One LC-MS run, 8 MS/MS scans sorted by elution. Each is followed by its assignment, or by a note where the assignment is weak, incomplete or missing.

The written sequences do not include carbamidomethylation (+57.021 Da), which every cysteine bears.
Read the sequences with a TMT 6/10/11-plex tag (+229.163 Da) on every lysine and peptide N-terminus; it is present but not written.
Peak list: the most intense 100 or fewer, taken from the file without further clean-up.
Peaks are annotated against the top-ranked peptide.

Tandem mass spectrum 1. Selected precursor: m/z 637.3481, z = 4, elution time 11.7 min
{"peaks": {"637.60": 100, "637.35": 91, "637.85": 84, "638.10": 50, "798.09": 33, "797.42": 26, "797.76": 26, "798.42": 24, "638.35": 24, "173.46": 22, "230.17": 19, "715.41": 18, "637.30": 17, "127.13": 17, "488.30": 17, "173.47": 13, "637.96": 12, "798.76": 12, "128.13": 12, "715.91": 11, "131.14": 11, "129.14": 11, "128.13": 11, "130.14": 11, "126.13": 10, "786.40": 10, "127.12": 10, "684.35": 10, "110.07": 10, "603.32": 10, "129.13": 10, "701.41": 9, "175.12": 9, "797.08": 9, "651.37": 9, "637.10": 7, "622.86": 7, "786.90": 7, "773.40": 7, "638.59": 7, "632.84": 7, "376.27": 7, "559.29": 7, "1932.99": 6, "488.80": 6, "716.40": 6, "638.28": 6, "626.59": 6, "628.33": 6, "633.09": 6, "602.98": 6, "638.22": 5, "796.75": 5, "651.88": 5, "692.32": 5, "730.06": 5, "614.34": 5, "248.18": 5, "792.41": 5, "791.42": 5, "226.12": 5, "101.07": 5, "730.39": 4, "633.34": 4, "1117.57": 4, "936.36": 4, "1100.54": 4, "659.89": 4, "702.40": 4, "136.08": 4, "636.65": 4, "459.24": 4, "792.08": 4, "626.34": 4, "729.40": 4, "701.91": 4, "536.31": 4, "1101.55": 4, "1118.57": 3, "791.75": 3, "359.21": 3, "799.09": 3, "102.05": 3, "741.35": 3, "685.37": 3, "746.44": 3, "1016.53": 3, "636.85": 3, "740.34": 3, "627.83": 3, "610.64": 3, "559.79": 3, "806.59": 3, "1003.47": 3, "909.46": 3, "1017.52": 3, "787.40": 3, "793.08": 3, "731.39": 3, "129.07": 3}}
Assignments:
imm. Q 101.07
imm. E 102.05
reporter ion 126.13
reporter ion 127.12
reporter ion 127.13
reporter ion 128.13
reporter ion 128.13
reporter ion 129.13
reporter ion 129.14
reporter ion 130.14
reporter ion 131.14
y1 175.12
intact tag 230.17
b1 359.21
b5^2+ 488.30
b5^2+ iso1 488.80
y11^2+ 559.29
y11^2+ iso1 559.79
y5-NH3 614.34
b8^2+ 622.86
parent-H2O^4+ 632.84
parent-NH3^4+ 633.09
parent-NH3^4+ iso1 633.34
b9^2+ 651.37
b9^2+ iso1 651.88
y6-NH3 685.37
b10^2+ 715.41
b10^2+ iso1 715.91
y20^3+ 730.06
y20^3+ iso1 730.39
y16^2+ 786.40
b20^3+ 791.42
b20^3+ iso1 791.75
b20^3+ iso2 792.08
b20^3+ iso3 792.41
y11-NH3 1100.54
y11-NH3 iso1 1101.55
y11 1117.57
y11 iso1 1118.57
Candidate: ESTAKPTAGQPGSSSASVNRR, favoured
Observed mass: 2545.363 Da

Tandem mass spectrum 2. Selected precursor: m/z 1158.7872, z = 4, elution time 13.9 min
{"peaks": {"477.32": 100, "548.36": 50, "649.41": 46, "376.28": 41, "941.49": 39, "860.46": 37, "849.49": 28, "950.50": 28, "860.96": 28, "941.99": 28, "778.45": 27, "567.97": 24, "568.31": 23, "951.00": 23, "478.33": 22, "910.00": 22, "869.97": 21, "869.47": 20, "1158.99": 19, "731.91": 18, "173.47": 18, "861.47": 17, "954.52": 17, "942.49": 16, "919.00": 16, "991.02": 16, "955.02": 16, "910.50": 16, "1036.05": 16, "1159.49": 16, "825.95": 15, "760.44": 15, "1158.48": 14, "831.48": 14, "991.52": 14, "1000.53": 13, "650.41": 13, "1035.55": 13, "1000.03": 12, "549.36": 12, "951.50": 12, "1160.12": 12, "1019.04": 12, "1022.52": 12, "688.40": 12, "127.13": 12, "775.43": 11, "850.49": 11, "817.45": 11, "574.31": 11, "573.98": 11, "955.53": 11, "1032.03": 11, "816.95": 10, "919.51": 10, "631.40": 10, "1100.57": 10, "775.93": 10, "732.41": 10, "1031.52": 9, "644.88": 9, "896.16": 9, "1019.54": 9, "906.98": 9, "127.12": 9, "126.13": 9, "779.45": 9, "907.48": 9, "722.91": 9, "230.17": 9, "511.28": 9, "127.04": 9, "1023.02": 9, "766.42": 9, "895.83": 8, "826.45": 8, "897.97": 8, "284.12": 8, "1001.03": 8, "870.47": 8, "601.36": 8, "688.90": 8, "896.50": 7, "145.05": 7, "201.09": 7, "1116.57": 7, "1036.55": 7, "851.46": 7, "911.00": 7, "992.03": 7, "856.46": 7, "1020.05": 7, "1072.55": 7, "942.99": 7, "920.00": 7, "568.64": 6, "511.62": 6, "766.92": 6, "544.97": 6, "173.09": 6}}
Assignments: none made
Candidate: no confident match
Observed mass: 4631.120 Da

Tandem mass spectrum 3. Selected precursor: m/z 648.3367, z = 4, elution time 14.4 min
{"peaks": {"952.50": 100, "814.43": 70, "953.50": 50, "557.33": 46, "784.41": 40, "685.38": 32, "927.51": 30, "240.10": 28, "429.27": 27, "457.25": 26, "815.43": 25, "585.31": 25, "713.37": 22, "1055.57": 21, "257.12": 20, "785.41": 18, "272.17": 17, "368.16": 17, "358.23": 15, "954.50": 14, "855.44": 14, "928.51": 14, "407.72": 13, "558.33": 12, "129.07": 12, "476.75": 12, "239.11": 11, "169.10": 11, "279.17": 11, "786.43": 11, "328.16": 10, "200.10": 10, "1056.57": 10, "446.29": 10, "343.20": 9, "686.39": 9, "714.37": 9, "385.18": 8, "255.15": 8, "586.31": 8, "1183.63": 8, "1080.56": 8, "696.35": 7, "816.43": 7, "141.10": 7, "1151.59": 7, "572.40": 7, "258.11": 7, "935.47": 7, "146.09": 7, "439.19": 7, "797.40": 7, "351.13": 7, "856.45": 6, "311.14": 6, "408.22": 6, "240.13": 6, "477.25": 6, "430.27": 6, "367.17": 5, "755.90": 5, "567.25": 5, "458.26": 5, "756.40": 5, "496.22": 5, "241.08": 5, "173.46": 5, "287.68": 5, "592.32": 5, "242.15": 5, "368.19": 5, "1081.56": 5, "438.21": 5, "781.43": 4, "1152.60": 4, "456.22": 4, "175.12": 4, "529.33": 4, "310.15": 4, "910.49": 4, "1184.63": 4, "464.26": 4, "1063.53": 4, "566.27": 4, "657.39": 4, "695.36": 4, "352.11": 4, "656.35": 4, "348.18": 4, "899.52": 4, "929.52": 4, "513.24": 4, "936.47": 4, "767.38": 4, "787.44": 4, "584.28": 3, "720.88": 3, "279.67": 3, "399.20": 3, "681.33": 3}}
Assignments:
internal PA-CO 141.10
internal PA 169.10
y1 175.12
internal AQ 200.10
internal QE-H2O 240.10
internal PAA 240.13
internal LQ 242.15
y2-NH3 255.15
internal QQ 257.12
internal QE 258.11
y2 272.17
internal AQQ 328.16
b1 358.23
internal AQPA 368.19
internal QQQ 385.18
b2 429.27
b2 iso1 430.27
internal QQQA 456.22
y4 457.25
y4 iso1 458.26
y9^2+ 476.75
y9^2+ iso1 477.25
internal QQQQ 513.24
a3 529.33
b3 557.33
b3 iso1 558.33
y5 585.31
y5 iso1 586.31
a4 657.39
b4 685.38
b4 iso1 686.39
y6-NH3 696.35
y6 713.37
y6 iso1 714.37
y7-NH3 767.38
y7 784.41
y7 iso1 785.41
a5 786.43
a5 iso1 787.44
b5-NH3 797.40
b5 814.43
b5 iso1 815.43
b5 iso2 816.43
y8 855.44
y8 iso1 856.45
a6 899.52
b6-NH3 910.49
b6 927.51
b6 iso1 928.51
b6 iso2 929.52
y9-NH3 935.47
y9-NH3 iso1 936.47
y9 952.50
y9 iso1 953.50
y9 iso2 954.50
b7 1055.57
b7 iso1 1056.57
y10-NH3 1063.53
y10 1080.56
y10 iso1 1081.56
y11 1151.59
y11 iso1 1152.60
b8 1183.63
b8 iso1 1184.63
Candidate: QAQQELQQQQAQPAAQQGQPR, secure
Share of listed intensity explained: 81%; From protein: ATP-dependent RNA helicase DHH1 (CTHT_0018310, G0S2S5); Species: Chaetomium thermophilum; Observed mass: 2589.318 Da; Order not shown by the fragments: G18-Q19

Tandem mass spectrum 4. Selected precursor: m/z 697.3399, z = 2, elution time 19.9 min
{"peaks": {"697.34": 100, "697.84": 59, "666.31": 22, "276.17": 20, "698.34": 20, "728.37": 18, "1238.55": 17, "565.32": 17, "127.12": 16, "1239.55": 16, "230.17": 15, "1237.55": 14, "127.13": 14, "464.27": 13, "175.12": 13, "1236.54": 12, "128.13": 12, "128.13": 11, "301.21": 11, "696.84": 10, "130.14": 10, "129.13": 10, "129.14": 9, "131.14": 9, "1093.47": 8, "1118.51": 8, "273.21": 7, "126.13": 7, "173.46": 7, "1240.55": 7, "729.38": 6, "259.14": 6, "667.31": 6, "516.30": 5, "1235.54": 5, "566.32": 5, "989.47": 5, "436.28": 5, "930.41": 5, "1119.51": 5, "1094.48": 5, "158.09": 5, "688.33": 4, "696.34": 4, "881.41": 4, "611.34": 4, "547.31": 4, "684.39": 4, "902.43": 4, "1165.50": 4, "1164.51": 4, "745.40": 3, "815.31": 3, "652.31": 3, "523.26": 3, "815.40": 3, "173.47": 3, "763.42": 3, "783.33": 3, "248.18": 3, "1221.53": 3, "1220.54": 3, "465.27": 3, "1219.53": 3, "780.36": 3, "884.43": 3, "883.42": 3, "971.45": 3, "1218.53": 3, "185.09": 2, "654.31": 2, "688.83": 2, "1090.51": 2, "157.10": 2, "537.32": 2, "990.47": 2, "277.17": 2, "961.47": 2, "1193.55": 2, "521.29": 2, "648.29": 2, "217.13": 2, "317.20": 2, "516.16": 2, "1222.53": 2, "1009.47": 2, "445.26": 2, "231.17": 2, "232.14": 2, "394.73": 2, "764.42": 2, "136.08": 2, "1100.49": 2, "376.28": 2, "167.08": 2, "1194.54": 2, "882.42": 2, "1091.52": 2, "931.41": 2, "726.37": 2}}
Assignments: none made
Candidate: no peptide assigned
Observed mass: 1392.665 Da

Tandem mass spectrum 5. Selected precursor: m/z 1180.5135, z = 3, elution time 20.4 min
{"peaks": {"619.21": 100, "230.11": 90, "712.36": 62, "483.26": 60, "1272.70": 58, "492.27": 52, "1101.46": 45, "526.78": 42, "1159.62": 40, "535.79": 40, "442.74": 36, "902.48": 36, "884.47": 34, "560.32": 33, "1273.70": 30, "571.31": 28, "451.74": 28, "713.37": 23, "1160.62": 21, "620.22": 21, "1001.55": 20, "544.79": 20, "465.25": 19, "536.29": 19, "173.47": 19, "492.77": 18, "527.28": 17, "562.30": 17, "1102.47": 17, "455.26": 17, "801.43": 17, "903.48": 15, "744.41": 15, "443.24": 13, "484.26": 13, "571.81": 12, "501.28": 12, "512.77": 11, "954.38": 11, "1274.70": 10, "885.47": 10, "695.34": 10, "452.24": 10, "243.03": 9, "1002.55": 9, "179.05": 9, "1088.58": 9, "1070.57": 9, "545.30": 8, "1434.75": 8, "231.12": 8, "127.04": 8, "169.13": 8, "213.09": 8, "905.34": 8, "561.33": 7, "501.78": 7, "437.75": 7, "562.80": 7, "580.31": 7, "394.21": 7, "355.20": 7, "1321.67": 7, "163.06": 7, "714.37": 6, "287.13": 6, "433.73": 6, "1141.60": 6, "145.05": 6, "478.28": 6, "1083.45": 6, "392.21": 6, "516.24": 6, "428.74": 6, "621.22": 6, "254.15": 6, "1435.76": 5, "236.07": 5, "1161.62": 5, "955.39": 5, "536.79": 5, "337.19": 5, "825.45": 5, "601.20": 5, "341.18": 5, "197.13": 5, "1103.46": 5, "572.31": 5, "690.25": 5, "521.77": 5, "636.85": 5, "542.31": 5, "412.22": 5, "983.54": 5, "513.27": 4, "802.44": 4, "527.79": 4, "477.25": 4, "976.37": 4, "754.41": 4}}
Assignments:
y5-H2O^2+ 433.73
y5^2+ 442.74
y5^2+ iso1 443.24
y5 884.47
y5 iso1 885.47
Candidate: MAYGDDDDDRRQDEEEEELDETDYK, uncertain
Observed mass: 3538.519 Da

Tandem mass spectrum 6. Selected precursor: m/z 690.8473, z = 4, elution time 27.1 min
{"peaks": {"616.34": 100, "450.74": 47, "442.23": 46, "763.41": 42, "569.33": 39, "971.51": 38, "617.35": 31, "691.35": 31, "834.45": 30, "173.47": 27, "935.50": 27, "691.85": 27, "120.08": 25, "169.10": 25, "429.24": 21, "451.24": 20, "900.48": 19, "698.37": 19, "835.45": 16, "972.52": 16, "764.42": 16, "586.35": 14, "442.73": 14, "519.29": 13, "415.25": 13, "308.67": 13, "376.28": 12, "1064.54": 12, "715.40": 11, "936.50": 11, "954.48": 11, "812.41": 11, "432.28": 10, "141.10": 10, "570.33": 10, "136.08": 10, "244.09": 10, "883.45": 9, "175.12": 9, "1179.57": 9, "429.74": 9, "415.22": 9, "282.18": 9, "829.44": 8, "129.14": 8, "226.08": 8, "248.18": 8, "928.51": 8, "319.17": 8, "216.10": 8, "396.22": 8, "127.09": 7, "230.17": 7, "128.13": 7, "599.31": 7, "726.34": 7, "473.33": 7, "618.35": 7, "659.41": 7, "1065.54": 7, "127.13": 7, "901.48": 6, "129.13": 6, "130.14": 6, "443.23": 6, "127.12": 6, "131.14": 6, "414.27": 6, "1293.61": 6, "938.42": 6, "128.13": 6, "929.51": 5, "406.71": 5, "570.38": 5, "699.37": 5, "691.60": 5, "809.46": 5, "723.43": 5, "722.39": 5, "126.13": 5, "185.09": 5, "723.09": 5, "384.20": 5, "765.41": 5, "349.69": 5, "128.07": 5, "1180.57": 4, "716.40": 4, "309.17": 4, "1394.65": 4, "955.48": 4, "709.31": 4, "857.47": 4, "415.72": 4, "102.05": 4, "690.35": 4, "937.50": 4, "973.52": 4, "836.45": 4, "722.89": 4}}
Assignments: none made
Candidate: no reliable match
Observed mass: 2759.360 Da

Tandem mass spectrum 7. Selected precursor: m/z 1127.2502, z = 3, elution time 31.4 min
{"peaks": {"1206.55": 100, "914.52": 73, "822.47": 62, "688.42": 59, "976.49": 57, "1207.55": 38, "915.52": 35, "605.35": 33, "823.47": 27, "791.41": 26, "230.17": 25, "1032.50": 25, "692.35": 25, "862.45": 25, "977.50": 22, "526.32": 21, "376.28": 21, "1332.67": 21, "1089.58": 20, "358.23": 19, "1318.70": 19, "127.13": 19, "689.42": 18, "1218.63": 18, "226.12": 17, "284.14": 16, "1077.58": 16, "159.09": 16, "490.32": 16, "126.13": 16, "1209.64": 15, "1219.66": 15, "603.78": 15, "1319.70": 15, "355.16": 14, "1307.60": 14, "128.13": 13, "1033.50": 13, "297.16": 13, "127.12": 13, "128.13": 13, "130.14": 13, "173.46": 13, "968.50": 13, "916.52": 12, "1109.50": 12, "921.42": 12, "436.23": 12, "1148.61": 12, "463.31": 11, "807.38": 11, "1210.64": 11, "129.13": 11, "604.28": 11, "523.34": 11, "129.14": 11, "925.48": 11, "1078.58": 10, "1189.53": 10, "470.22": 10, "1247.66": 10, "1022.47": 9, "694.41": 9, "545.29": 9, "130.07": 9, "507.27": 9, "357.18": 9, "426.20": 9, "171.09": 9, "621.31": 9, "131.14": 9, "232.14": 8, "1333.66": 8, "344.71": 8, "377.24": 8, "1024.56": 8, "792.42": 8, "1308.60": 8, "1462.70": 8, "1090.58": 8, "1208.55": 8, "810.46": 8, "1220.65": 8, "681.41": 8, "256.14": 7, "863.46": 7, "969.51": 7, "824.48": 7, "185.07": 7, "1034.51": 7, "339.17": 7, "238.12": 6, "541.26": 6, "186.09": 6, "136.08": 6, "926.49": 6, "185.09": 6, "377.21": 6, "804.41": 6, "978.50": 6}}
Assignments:
reporter ion 126.13
reporter ion 127.12
reporter ion 127.13
reporter ion 128.13
reporter ion 128.13
reporter ion 129.13
reporter ion 129.14
reporter ion 130.14
reporter ion 131.14
intact tag 230.17
y1 376.28
b1 377.21
y2 523.34
y4 681.41
b6 804.41
y5 810.46
y6 925.48
y6 iso1 926.49
b9-CH4SO 968.50
b9-CH4SO iso1 969.51
y7 1024.56
b9 1032.50
b9 iso1 1033.50
b9 iso2 1034.51
y9 1209.64
y9 iso1 1210.64
Candidate: M[Oxidation]PSTAAGGNPFGGAPAGASAAALGQVDESAFK, probable
Share of listed intensity explained: 20%; From protein: DUF2433 domain-containing protein (CTHT_0043510, G0S8V0); Species: Chaetomium thermophilum; Observed mass: 3378.729 Da; Order not shown by the fragments: P2-A6, G7-N9, P10-L23, G24-Q25, S29-A30

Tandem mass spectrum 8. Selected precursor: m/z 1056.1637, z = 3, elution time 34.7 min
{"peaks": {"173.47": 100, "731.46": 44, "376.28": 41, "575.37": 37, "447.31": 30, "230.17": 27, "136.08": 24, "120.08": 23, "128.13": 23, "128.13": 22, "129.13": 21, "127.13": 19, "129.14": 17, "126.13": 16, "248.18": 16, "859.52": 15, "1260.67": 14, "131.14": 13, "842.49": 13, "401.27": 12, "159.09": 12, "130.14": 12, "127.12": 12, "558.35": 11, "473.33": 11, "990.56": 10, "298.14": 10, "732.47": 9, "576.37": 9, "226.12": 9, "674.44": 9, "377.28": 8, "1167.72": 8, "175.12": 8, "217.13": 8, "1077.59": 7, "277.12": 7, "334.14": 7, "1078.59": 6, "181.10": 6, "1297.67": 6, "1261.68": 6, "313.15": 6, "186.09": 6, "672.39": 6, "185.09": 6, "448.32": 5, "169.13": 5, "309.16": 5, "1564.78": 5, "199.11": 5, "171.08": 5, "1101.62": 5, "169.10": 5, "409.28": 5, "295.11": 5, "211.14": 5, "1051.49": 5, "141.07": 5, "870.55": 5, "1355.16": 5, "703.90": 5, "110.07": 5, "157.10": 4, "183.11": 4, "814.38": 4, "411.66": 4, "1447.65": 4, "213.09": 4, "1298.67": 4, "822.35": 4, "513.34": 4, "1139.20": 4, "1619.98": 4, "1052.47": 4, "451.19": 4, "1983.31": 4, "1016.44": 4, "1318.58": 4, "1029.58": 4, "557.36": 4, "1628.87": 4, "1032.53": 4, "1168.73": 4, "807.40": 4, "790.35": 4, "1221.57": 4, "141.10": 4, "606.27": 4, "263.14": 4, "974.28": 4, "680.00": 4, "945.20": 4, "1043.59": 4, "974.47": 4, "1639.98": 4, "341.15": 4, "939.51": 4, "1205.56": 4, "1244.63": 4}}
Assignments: none made
Candidate: no reliable match
Observed mass: 3165.469 Da

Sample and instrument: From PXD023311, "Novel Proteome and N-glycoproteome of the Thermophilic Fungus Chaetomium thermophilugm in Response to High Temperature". The sample originates from Thermochaetoides thermophila. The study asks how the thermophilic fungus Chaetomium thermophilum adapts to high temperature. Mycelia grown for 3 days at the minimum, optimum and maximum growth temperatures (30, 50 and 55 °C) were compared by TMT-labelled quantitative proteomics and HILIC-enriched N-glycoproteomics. Conditions of this sample: strain: CGMCC 3.17990; material: mycelium; medium: CCM medium; time: 3 days growth; temperature: 30, 50 and 55 °C mixed in one TMT set; fraction: 4. Proteolytic enzyme: trypsin. Recorded with HCD fragmentation (instrument: Q Exactive Plus).